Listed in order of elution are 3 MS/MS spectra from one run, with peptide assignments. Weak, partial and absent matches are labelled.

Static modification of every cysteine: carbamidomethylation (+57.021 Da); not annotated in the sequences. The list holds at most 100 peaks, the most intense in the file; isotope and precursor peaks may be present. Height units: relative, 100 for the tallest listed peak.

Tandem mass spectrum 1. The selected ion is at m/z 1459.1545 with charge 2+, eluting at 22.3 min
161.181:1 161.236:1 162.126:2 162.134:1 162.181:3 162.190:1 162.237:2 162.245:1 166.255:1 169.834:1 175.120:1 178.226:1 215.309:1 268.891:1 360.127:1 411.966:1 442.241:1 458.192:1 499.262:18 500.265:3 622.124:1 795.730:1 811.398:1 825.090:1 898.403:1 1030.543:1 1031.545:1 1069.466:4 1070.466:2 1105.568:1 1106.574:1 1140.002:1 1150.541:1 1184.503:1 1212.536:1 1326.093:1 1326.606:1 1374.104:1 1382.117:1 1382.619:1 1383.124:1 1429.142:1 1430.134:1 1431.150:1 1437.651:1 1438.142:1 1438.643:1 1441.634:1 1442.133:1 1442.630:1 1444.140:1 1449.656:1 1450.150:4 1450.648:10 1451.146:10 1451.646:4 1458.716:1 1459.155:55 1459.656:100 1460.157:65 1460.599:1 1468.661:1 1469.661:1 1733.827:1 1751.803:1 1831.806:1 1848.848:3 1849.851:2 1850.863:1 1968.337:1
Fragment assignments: 175.120: y1 +R; 442.241: y4 +PP(ox)G; 499.262: y5 +G; 898.403: y9; 1069.466: y11 +GN; 1184.503: y12 +D; 1468.661: y15 +AGR; 1140.002: y24++; 1382.117: y30++; 1150.541: b14; 1449.656: b17 +P(ox)GE; 1733.827: b20 +AGR; 1848.848: b21 +D; 1831.806: b21-NH3; 1450.150: precursor-H2O++; 1450.648: precursor-NH3++; 1459.155: precursor++; 500.265: y5 isotope; 1070.466: y11 isotope; 1382.619: y30++ isotope; 1383.124: y30++ 2nd isotope; 1451.146: precursor-NH3++ isotope; 1451.646: precursor-NH3++ 2nd isotope; 1459.656: precursor++ isotope; 1460.157: precursor++ 2nd isotope; 1469.661: y15 isotope; 1849.851: b21 isotope; 1850.863: b21 2nd isotope
Candidates, best first: {"GPP(ox)GAVGSP(ox)GVNGAP(ox)GEAGRDGNP(ox)GNDGPP(ox)GR": 0.35, "anything else": 0.65}

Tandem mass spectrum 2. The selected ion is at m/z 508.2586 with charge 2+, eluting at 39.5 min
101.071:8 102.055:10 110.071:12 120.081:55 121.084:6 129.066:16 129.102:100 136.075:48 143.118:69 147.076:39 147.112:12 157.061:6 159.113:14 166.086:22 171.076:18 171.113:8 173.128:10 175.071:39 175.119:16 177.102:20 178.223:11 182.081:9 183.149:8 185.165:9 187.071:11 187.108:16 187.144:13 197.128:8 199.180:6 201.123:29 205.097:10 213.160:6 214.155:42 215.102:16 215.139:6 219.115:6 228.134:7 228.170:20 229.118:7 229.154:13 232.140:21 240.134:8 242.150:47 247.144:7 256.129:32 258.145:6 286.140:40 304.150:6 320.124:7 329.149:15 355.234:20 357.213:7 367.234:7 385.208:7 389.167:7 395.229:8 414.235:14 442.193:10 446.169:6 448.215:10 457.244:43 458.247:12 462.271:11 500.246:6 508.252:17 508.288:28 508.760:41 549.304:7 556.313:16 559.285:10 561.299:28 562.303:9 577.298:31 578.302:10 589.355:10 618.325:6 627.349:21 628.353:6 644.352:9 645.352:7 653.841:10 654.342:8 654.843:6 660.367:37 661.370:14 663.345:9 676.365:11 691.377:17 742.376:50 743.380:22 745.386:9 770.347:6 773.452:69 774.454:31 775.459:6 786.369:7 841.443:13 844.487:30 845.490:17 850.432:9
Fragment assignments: 166.086: y1 +F; 329.149: y2 +Y; 457.244: y3 +K; 556.313: y4 +V; 627.349: y5 +A; 742.376: y6 +D; 841.443: y7 +V; 175.071: b2 +SS; 389.167: b4 +VD; 850.432: b8; 157.061: b2-H2O; 256.129: b3-H2O; 442.193: b5-H2O; 147.076: a2; 286.140: int. VDA; 385.208: int. VDAV; 414.235: int. DAVK; 462.271: int. AVKY; 120.081: F immonium; 136.075: Y immonium; 121.084: F immonium isotope; 458.247: y3 isotope; 628.353: y5 isotope; 743.380: y6 isotope
Candidates, best first: {"SSVDAVKYF": 0.99}
PTMs: none | Molecular formula: C47H70N10O15 | Monoisotopic mass: 1014.5022 Da | Bonds covered: 7 of 8

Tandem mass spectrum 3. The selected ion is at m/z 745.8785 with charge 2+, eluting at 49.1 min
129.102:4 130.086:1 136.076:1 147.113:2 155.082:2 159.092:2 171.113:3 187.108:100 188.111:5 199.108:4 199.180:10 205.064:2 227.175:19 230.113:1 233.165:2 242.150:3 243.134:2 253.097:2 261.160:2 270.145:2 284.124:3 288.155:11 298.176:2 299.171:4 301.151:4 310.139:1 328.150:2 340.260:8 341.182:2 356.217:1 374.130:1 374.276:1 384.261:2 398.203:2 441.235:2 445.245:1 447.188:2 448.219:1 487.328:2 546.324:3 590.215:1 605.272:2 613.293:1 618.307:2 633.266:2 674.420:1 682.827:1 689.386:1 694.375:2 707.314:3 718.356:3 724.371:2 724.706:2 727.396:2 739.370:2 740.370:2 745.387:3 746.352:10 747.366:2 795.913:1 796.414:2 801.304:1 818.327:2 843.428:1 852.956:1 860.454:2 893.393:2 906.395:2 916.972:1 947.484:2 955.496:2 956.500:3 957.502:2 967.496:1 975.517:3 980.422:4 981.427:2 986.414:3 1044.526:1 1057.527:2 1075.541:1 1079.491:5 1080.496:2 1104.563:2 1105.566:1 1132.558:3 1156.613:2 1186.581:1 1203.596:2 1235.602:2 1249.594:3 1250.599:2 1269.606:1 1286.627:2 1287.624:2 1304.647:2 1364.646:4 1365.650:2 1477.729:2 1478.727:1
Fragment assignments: 187.108: y2 +PA; 288.155: y3 +T; 227.175: b2 +LL; 340.260: b3 +L; 487.328: b4 +F; 689.386: b6 +SD; 860.454: b8 +GN; 947.484: b9 +S; 1075.541: b10 +Q; 1132.558: b11 +G; 1203.596: b12 +A; 1304.647: b13 +T; 270.145: y3-H2O; 341.182: y4-H2O; 398.203: y5-H2O; 613.293: y7-H2O; 986.414: y11-H2O; 843.428: b8-NH3; 1057.527: b10-H2O; 1186.581: b12-NH3; 1286.627: b13-H2O; 199.180: a2; 1104.563: a11; 171.113: int. TP-CO; 199.108: int. TP; 230.113: int. GAT; 233.165: int. LF-CO; 261.160: int. LF; 374.130: int. SDGN; 188.111: y2 isotope; 1105.566: a11 isotope; 1287.624: b13-H2O isotope
Candidates, best first: {"LLLFSDGNSQGATPA": 0.99}
PTMs: none | Molecular formula: C65H103N17O23 | Monoisotopic mass: 1489.7413 Da | Bonds covered: 10 of 14

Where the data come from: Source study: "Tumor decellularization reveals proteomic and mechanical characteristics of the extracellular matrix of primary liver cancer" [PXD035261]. The sample material stems from Homo sapiens. Protease for the digest: trypsin. The spectra come from Orbitrap Fusion Lumos, and fragmentation was by HCD.